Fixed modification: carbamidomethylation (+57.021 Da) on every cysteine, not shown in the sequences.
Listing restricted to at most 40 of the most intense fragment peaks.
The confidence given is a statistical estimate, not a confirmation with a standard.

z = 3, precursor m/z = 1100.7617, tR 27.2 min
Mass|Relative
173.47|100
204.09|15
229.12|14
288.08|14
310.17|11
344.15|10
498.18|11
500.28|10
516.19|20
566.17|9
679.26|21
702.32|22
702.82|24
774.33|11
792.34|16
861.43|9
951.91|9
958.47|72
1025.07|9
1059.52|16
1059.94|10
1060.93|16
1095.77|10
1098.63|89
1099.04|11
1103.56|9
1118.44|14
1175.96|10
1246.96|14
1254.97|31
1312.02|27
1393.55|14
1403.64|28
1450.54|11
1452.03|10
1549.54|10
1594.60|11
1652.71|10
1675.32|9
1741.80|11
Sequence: LDDGDYLCDDGCHNSCPSCTPGQTQHYK
Estimated confidence: very likely
Also possible: n/a
Calculated monoisotopic mass: 3299.2649 Da
Precursor mass error: -0.5 ppm
Explained intensity: 44%
Backbone bonds with an ion: 11 of 27
Measured neutral mass: 3299.263 Da
Peak labels: 229.12 is b2 | 288.08 is int DDG | 310.17 is y2 | 344.15 is b3 | 498.18 is b5-H2O | 516.19 is b5 | 679.26 is b6 | 702.32 is y12++ | 702.82 is y12++ 13C | 774.33 is b7-H2O | 792.34 is b7 | 861.43 is y7 | 958.47 is y8 | 1059.52 is y9 | 1059.94 is y18++ | 1254.97 is y21++ | 1403.64 is y12

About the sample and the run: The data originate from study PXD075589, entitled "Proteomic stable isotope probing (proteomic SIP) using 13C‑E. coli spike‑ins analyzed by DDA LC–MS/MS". Fecal and culture pellets lysed in SDS/DTT with sonication, TCA/acetone precipitation, urea resolubilisation, iodoacetamide alkylation, FASP trypsin digestion, desalting; spike-in mixes analysed by nanoLC-MS/MS (XSelect CSH C18) on Orbitrap Fusion in DDA mode. Experimental condition: organism: mouse gut microbiome with Escherichia coli spike-in; material: feces peptides spiked with E. coli peptides; treatment: 13C-labeled E. coli peptide spike-in; dose: 2 atom% 13C. Proteins were subjected to digestion with trypsin. Instrument: Orbitrap Fusion, HCD.